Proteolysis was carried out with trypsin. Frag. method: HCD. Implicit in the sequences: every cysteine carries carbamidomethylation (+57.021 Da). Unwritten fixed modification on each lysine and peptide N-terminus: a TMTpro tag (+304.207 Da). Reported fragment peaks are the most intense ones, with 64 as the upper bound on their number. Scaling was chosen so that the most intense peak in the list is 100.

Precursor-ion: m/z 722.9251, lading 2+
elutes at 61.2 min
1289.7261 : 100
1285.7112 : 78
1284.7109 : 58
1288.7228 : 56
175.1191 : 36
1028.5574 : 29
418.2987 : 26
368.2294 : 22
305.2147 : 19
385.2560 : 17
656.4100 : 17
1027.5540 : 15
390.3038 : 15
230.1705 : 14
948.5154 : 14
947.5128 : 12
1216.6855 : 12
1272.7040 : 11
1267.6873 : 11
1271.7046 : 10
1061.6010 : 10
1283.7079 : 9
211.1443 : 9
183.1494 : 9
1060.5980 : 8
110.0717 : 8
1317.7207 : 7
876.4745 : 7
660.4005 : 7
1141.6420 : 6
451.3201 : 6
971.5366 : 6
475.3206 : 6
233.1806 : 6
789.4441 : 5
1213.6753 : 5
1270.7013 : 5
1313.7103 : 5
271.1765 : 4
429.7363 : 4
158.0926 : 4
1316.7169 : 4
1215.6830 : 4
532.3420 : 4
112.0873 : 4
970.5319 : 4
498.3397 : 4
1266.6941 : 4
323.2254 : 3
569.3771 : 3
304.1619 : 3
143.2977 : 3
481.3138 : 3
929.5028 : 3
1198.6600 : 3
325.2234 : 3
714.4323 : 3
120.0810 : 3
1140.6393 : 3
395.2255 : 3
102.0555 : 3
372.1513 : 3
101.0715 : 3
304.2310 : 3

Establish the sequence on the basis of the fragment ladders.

Taking the precursor at m/z 722.9251 with its charge of 2+, we get a neutral mass of 1443.836 Da.

y series read C-terminus first; origin at water plus a proton (19.018):
y1 175.1191: +156.1013 = R
y3 385.2560: +210.1369 = a gap that fits L/I + P (order open)
y4 498.3397: +113.0837 = L/I
y5 569.3771: +71.0374 = A
y6 656.4100: +87.0329 = S
y? 970.5319: +314.1219 = a gap that fits Q + W (order open)
y? 1027.5540: +57.0221 = G
Final y -> MH+: 417.29 = L/I with the terminal +304.21

b series (read from the N-terminus; start 1.007, a proton):
b1 418.2987: +417.2914 = L/I with the terminal +304.21
b2 475.3206: +57.0219 = G
b3 532.3420: +57.0214 = G
b4 660.4005: +128.0585 = Q
b5 789.4441: +129.0436 = E
b6 876.4745: +87.0304 = S
b7 947.5128: +71.0383 = A
b8 1060.5980: +113.0852 = L/I
What remains between the final b ion and the whole peptide (MH+, less water)? 366.23 = a gap, left open

Putting the steps together: LGGQESAL<gap 210.1369>R. This is not a full sequence. L stands for leucine or isoleucine, which have the same mass.

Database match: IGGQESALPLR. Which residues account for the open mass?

PL weighs 210.137, for the gap of 210.1369.
Peptide mass: 1443.837 Da (calculated).

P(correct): 0.99
Peak labels:
y1	175.12
y3	385.26
y4	498.34
y5	569.38
y6	656.41
y9	970.53
y10	1027.55
b1	418.30
b2	475.32
b3	532.34
b4	660.40
b5	789.44
b6	876.47
b7	947.51
b8	1060.60
y1-NH3	158.09
y2-NH3	271.18
y3-NH3	368.23
y4-NH3	481.31
b7-H2O	929.50
a1	390.30
GGQE internal	372.15
imm(Q)	101.07
imm(E)	102.06
imm(R-NH3)	112.09
whole tag	305.21
b7 iso1	948.52
b8 iso1	1061.60